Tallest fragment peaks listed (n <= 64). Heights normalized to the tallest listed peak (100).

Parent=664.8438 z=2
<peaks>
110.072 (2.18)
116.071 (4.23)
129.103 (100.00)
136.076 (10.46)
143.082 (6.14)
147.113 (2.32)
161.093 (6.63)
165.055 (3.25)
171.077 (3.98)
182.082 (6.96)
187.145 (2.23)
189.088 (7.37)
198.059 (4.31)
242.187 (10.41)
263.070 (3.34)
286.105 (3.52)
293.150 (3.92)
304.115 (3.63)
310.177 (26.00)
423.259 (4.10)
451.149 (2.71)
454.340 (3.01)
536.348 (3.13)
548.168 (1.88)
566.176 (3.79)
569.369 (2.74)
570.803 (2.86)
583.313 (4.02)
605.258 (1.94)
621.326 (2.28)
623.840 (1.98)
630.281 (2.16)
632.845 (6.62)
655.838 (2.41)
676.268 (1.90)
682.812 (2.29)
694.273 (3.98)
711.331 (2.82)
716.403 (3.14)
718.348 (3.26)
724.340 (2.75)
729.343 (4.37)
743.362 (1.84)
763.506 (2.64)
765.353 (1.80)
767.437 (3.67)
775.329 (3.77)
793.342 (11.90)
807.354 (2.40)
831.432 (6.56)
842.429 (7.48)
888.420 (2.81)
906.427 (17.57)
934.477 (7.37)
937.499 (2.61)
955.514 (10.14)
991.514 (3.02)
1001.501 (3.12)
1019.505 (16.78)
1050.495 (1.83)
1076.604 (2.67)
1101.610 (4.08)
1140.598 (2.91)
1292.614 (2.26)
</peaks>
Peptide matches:
1) STDM[Oxidation]DKVLLKY - near certain
PTMs: oxidation on M4
Calculated mass: 1327.6694 Da
Precursor mass error: +2.8 ppm
Explained intensity: 53%
Cleavages seen: 10 of 10
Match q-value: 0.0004
Measured neutral mass: 1327.673 Da
Stretches of unproven order: none
Fragment annotation:
- 136.08: imm Y
- 161.09: a2
- 171.08: b2-H2O
- 182.08: y1
- 189.09: b2
- 242.19: int(LK)
- 263.07: int(DM[Oxidation])
- 286.11: b3-H2O
- 293.15: y2-NH3
- 304.12: b3
- 310.18: y2
- 423.26: y3
- 451.15: b4
- 454.34: int(KVLL)
- 536.35: y4
- 548.17: b5-H2O
- 566.18: b5
- 570.80: y9++
- 621.33: y10++
- 632.85: p-CH4SO++
- 655.84: p-H2O++
- 676.27: b6-H2O
- 694.27: b6
- 729.34: b7-CH4SO
- 763.51: y6
- 775.33: b7-H2O
- 793.34: b7
- 842.43: b8-CH4SO
- 888.42: b8-H2O
- 906.43: b8
- 955.51: b9-CH4SO
- 991.51: a9
- 1001.50: b9-H2O
- 1019.51: b9
- 1076.60: y9-CH4SO
- 1140.60: y9

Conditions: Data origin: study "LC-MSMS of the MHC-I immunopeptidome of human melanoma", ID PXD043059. Taxonomy: Homo sapiens. Sample details: extract: MHC class I immunoprecipitated peptides. The analysis was done without digesting the sample with a protease. Acquisition was done on orbitrap.